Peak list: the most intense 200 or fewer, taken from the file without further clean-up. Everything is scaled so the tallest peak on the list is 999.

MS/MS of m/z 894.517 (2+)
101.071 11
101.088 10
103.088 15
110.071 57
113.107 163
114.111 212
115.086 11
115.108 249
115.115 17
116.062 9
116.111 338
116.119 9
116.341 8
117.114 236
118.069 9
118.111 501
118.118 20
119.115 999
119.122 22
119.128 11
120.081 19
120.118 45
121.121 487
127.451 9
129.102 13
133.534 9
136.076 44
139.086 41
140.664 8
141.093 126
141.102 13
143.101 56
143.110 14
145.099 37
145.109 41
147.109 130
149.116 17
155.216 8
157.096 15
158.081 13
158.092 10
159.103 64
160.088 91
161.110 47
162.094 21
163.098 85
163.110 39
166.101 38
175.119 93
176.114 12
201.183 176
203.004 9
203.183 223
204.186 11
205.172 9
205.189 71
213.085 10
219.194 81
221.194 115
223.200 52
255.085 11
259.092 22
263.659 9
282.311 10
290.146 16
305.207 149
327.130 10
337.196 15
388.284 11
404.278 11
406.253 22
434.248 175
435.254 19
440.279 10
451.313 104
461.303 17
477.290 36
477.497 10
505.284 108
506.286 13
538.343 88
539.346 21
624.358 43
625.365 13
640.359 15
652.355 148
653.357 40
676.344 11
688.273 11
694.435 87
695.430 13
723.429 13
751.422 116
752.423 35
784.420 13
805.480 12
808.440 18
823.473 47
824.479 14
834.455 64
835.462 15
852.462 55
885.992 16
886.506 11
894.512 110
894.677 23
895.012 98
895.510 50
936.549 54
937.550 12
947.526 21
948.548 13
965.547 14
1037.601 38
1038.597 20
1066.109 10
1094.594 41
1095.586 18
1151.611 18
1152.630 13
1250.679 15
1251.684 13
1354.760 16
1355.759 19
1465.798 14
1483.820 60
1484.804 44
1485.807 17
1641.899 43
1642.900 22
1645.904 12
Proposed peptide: [iTRAQ8plex]-EAFVTIEGVSK[iTRAQ8plex] (secure)
Mods: an iTRAQ 8-plex tag on the N-terminus and an iTRAQ 8-plex tag on K11; Formula: C67[13C]14H134N18[15N]2O24; Share of listed intensity explained: 67%; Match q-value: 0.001; Source protein: Bicarbonate transport system ATP-binding protein (MAE_20020, B0JXJ7); Location: 18-28; Neutral mass: 1787.019 Da; Order taken from the database: none
Peak annotations:
113.107,reporter
114.111,reporter
115.108,reporter
115.115,reporter
116.111,reporter
116.119,reporter
117.114,reporter
118.111,reporter
118.118,reporter
119.115,reporter
119.122,reporter
120.118,reporter
121.121,reporter
305.207,tag ion
406.253,a1
434.248,b1
435.254,b1 iso1
451.313,y1
477.290,a2
505.284,b2
506.286,b2 iso1
538.343,y2
539.346,y2 iso1
624.358,a3
625.365,a3 iso1
652.355,b3
653.357,b3 iso1
694.435,y4
723.429,a4
751.422,b4
752.423,b4 iso1
823.473,y5
824.479,y5 iso1
834.455,b5-H2O
835.462,b5-H2O iso1
852.462,b5
885.992,p-NH3²⁺
894.512,p²⁺
895.012,p²⁺ iso1
895.510,p²⁺ iso2
936.549,y6
937.550,a6
947.526,b6-H2O
965.547,b6
1037.601,y7
1038.597,y7 iso1
1094.594,b7
1151.611,b8
1250.679,b9
1251.684,b9 iso1
1354.760,y10
1355.759,y10 iso1

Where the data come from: The specimen is from Microcystis aeruginosa. Conditions of this sample: strain: FACHB-905; material: cells; medium: BG-11 with varied phosphorus; time: 7 days; mixed conditions: phosphorus 5.4 mg/L (2 replicates), 0.054 mg/L (3 replicates), 0 mg/L (3 replicates); fraction: SCX fraction 10. Cleavage enzyme: trypsin. MS/MS on Q Exactive HF, fragmentation by HCD.